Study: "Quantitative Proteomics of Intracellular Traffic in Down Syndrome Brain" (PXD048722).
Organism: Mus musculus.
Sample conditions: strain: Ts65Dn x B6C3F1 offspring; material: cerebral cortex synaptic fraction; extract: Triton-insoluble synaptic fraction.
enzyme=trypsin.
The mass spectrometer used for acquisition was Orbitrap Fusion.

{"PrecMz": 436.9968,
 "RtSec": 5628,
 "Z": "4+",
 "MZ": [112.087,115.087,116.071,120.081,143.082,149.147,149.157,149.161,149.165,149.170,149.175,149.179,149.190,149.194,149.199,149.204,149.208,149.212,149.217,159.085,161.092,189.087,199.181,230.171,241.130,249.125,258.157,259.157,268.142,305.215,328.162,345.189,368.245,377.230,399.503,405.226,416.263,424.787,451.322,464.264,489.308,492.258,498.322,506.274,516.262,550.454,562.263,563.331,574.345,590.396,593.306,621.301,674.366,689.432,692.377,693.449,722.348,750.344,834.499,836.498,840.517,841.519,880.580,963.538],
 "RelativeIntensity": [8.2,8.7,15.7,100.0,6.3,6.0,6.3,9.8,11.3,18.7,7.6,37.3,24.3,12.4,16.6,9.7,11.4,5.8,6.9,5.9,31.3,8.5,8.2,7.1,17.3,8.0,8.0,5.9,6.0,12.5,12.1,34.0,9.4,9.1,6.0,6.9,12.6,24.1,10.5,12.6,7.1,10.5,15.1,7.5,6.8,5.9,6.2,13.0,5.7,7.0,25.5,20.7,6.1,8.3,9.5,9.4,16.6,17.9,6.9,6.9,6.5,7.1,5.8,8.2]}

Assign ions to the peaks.
120.081 -> imm(F); 345.189 -> b3; 161.092 -> a2; 593.306 -> a5; 424.787 -> y4(2+); 621.301 -> b5; 750.344 -> b6; 722.348 -> a6; 498.322 -> y5(2+); 464.264 -> a4; 305.215 -> tag ion; 328.162 -> b3-NH3; 492.258 -> b4; 451.322 -> y1; 368.245 -> y3(2+); 189.087 -> b2; 112.087 -> imm(R-NH3); 590.396 -> y2-NH3; 405.226 -> TRF internal; 562.263 -> RFEE internal

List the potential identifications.
STRFEEFLQRK(+304.21)
Posterior probability: 99%

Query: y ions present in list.
y1, y3, y4 and y5.

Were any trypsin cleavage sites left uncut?
Yes: after R3 and R10 (2 in all).